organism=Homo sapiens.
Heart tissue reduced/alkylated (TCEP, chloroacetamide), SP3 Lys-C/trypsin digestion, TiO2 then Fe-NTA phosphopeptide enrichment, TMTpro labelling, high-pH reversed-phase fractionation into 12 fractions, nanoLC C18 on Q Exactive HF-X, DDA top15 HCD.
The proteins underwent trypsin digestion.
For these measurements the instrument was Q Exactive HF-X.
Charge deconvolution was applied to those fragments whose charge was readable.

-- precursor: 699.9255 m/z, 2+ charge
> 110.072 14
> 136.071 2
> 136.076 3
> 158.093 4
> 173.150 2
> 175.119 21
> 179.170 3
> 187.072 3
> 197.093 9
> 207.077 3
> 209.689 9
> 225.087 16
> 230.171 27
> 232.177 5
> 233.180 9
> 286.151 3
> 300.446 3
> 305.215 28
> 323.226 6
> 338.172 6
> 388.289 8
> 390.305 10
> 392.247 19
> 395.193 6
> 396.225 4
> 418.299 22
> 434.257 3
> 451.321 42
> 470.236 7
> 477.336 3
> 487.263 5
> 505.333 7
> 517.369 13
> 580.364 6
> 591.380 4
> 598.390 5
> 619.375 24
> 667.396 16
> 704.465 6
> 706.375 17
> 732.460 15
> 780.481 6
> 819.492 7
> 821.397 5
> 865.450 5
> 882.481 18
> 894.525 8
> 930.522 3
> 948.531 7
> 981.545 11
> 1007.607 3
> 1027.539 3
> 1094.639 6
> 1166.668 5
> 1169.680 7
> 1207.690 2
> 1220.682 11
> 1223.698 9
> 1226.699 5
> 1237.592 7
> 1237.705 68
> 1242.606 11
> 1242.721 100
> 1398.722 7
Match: [TMTpro]-SLNLSEK[TMTpro]
Conf.: very strong
Elemental formula: C49[13C]14H109N11[15N]4O19; Precursor mass error: -0.8 ppm; Explained intensity: 28%; Bonds covered: 6 of 6; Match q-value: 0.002; Source protein: Protein diaphanous homolog 2 (DIAPH2, O60879); Position in protein: 98-104; Stretches of unproven order: none
Peak annotations: 451.321 y1 | 580.364 y2 | 667.396 y3 | 780.481 y4 | 894.525 y5 | 1007.607 y6 | 392.247 b1 | 505.333 b2 | 619.375 b3 | 732.460 b4 | 819.492 b5 | 948.531 b6 | 930.522 b6-H2O | 477.336 a2 | 591.380 a3 | 704.465 a4 | 305.215 cleaved tag